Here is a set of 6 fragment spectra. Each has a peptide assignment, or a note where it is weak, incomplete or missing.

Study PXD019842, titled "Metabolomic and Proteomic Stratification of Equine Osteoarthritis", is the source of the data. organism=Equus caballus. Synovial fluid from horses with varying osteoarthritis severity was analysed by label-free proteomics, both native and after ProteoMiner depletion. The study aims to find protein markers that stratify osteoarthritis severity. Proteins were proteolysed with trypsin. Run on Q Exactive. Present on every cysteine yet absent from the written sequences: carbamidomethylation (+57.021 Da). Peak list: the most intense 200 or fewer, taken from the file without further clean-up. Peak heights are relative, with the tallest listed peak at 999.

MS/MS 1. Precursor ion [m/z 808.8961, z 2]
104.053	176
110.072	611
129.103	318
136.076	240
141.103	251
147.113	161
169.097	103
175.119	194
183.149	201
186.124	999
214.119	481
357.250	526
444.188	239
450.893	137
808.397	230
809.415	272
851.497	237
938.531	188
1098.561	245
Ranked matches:
1. NVSSMCSPNSPVPIK | 90%
Monoisotopic mass: 1615.7698 Da
Organism: Equus caballus
Residues whose order the peaks leave open: N1-V2, S3-M5, P8-V12, P13-I14
Peak labels: y1 = 147.113, y3 = 357.250, y8 = 851.497, y9 = 938.531, y10 = 1098.561, b2 = 214.119, y1-H2O = 129.103, a2 = 186.124, immonium M = 104.053

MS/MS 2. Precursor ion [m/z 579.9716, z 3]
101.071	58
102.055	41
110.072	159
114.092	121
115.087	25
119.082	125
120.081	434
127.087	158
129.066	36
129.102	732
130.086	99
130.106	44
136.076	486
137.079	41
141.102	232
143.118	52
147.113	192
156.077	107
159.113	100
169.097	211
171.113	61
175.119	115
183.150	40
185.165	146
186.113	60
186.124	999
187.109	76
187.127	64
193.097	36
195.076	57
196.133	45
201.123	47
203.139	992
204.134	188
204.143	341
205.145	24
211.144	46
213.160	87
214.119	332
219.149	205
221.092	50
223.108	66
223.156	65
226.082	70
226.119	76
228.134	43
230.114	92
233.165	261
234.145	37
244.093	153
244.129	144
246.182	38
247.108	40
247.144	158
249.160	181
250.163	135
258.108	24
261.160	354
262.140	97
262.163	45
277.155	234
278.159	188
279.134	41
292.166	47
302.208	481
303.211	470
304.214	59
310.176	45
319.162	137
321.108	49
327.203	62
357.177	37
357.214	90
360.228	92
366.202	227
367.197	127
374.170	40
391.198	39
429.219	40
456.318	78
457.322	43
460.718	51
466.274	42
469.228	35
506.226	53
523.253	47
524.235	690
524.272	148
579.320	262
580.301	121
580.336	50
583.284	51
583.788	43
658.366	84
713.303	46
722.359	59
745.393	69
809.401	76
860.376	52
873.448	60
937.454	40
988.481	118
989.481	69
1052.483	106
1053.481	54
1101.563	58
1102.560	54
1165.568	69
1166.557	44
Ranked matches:
1. NVIFVIDQSGSM[+15.9949]AGRK | 98%
Monoisotopic mass: 1736.8880 Da
Organism: Equus caballus
Residues whose order the peaks leave open: N1-V2, F4-V5, G10-R15
Peak labels: y1 = 147.113, y7 = 722.359, y8 = 809.401, y9 = 937.454, y9^2 = 469.228, y10 = 1052.483, y11 = 1165.568, y11^2 = 583.284, b2 = 214.119, b3 = 327.203, y1-H2O = 129.102, y1-NH3 = 130.086, y7-CH4SO = 658.366, y8-CH4SO = 745.393, y9-CH4SO = 873.448, y9-NH3^2 = 460.718, y10-CH4SO = 988.481, y11-CH4SO = 1101.563, b3-NH3 = 310.176, a2 = 186.124, IDQ internal = 357.177, VIF internal = 360.228, immonium Q = 101.071, immonium F = 120.081, y1-H2O M+1 = 130.106, a2 M+1 = 187.127, y11^2 M+1 = 583.788, y10-CH4SO M+1 = 989.481, y10 M+1 = 1053.481, y11-CH4SO M+1 = 1102.560

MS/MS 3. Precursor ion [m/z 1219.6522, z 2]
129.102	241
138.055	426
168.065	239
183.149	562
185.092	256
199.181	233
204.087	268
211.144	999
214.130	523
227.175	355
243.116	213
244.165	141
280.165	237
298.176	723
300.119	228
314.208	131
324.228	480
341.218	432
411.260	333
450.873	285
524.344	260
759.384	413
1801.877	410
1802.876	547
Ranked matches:
1. LLSPLLPDSLTTWEIHGMSLSK | 90%
Monoisotopic mass: 2437.2927 Da
Organism: Equus caballus
Residues whose order the peaks leave open: P7-I15, H16-K22
Peak labels: y7 = 759.384, y16 = 1801.877, b2 = 227.175, b3 = 314.208, b4 = 411.260, b5 = 524.344, y1-H2O = 129.102, a2 = 199.181, LSP-H2O internal = 280.165, LSP internal = 298.176, PDS internal = 300.119, PLL internal = 324.228, y16 M+1 = 1802.876

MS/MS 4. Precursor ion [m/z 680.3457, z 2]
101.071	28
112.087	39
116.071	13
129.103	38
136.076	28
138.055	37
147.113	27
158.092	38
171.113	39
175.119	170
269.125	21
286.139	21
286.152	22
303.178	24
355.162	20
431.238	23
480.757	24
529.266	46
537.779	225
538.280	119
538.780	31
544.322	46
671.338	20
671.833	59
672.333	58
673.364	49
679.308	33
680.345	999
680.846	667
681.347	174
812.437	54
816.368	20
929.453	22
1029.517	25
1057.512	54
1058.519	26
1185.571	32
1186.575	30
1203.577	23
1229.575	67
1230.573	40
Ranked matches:
1. IGDNMRELQQR | 99%
Monoisotopic mass: 1358.6725 Da
Organism: Equus caballus
Residues whose order the peaks leave open: I1-G2, M5-R6
Peak labels: y1 = 175.119, y2 = 303.178, y3 = 431.238, y4 = 544.322, y5 = 673.364, y7^2 = 480.757, y8^2 = 537.779, b2 = 171.113, b3 = 286.139, b7 = 816.368, b8 = 929.453, b9 = 1057.512, b10 = 1185.571, y1-NH3 = 158.092, y2-NH3 = 286.152, y6-NH3 = 812.437, y10-NH3 = 1229.575, a9 = 1029.517, precursor-H2O^2 = 671.338, precursor-NH3^2 = 671.833, precursor^2 = 680.345, immonium Q = 101.071, immonium R-NH3 = 112.087, y8^2 M+1 = 538.280, y8^2 M+2 = 538.780, precursor-NH3^2 M+1 = 672.333, precursor^2 M+1 = 680.846, precursor^2 M+2 = 681.347, b9 M+1 = 1058.519, b10 M+1 = 1186.575, y10-NH3 M+1 = 1230.573

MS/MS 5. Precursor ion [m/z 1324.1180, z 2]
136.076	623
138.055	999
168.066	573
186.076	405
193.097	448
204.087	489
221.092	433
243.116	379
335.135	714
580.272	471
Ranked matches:
1. GYNVETDASIILGQEQDSFGGGFDK | 60%
Peak labels: y6 = 580.272, b2 = 221.092, b3 = 335.135, a2 = 193.097, immonium Y = 136.076

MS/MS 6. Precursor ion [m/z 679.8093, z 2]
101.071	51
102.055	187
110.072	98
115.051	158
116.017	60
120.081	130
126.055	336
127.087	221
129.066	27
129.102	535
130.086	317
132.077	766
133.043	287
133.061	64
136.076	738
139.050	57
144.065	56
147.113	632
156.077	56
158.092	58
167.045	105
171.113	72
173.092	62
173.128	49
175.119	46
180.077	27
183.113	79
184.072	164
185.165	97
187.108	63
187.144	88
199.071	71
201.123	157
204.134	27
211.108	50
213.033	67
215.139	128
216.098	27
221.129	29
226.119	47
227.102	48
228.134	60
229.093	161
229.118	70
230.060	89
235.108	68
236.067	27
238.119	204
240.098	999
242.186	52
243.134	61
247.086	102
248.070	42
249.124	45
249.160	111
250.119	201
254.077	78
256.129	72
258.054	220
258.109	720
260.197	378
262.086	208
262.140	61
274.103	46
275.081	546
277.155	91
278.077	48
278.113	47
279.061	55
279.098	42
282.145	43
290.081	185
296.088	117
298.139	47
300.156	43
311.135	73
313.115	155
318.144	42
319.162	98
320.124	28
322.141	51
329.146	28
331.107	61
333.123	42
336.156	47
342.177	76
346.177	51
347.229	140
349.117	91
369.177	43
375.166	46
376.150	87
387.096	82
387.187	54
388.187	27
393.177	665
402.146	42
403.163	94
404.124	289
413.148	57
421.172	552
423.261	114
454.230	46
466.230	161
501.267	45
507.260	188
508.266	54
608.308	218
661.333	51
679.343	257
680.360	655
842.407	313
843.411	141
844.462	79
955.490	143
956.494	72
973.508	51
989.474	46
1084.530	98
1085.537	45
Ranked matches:
1. NCELYATCSIK | 99%
Monoisotopic mass: 1357.6006 Da
Organism: Equus caballus
Residues whose order the peaks leave open: N1-C2, Y5-A6
Peak labels: y1 = 147.113, y2 = 260.197, y3 = 347.229, y4 = 507.260, y5 = 608.308, y7 = 842.407, y8 = 955.490, y9 = 1084.530, b2 = 275.081, b3 = 404.124, y1-H2O = 129.102, y1-NH3 = 130.086, y2-H2O = 242.186, y6-H2O = 661.333, b2-NH3 = 258.054, b3-NH3 = 387.096, a2 = 247.086, YAT-H2O internal = 318.144, TCS-H2O internal = 331.107, ATC internal = 333.123, YAT internal = 336.156, TCS internal = 349.117, CEL internal = 403.163, immonium E = 102.055, immonium C(cam) = 133.043, immonium Y = 136.076, y4 M+1 = 508.266, y7 M+1 = 843.411, y8 M+1 = 956.494, y9 M+1 = 1085.537